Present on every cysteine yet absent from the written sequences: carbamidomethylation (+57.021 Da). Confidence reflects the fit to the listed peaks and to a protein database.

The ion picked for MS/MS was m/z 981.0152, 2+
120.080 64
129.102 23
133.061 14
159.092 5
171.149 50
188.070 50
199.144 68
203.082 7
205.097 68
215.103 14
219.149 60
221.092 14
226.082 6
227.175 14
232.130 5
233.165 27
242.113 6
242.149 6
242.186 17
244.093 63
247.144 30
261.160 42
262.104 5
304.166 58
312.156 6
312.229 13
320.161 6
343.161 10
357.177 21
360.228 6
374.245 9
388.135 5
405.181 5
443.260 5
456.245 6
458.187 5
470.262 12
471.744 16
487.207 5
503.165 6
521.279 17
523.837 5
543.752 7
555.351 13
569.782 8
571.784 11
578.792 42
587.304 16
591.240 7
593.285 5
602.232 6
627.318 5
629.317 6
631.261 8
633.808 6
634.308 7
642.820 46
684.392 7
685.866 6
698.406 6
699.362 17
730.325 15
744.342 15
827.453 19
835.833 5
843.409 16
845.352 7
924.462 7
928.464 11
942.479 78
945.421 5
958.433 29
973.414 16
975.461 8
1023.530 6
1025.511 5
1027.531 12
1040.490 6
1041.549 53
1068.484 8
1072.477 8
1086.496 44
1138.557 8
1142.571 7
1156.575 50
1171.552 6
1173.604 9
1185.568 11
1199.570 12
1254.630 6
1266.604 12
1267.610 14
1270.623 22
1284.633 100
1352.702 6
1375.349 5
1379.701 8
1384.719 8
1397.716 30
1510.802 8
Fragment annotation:
205.10: y1
304.17: y2
199.14: b2
312.23: b3
555.35: b5
684.39: b6
928.46: b8
1041.55: b9
521.28: b9^2+
1156.58: b10
578.79: b10^2+
1284.63: b11
642.82: b11^2+
1397.72: b12
699.36: b12^2+
1510.80: b13
1023.53: b9-H2O
1138.56: b10-H2O
569.78: b10-H2O^2+
1267.61: b11-NH3
634.31: b11-NH3^2+
1379.70: b12-H2O
171.15: a2
219.15: FV-CO internal
227.18: IL internal
233.17: LF-CO internal
242.15: QI internal
242.19: IK internal
244.09: DQ internal
247.14: FV internal
261.16: LF internal
357.18: IDQ internal
360.23: LFV internal
374.25: ILF internal
470.26: IDQI internal
487.21: EEDI internal
120.08: F immonium
159.09: W immonium
Rank 1: VVIKDEEDIDQILFVW
Confidence: 99%
Mods: none | Molecular formula: C92H141N19O28 | Error: -1.8 ppm | Intensity explained: 60% | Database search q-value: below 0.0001 | Source protein: DUF4595 domain-containing protein (PIOMA14_I_0884, A0A0S3UIX7) | Protein's organism: Prevotella intermedia | Observed mass: 1960.016 Da | Residues the ladder does not order: K4-D5, E7-D8

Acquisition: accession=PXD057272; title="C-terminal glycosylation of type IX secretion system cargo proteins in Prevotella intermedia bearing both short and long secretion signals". Source organism: Prevotella intermedia ATCC 25611 = DSM 20706. Experimental condition: strain: ATCC 25611; medium: brain-heart infusion and tryptic soy broth with hemin, vitamin K and cysteine; time: 24 h growth. Peptides were produced with trypsin as the protease. Spectra from Orbitrap Fusion Lumos.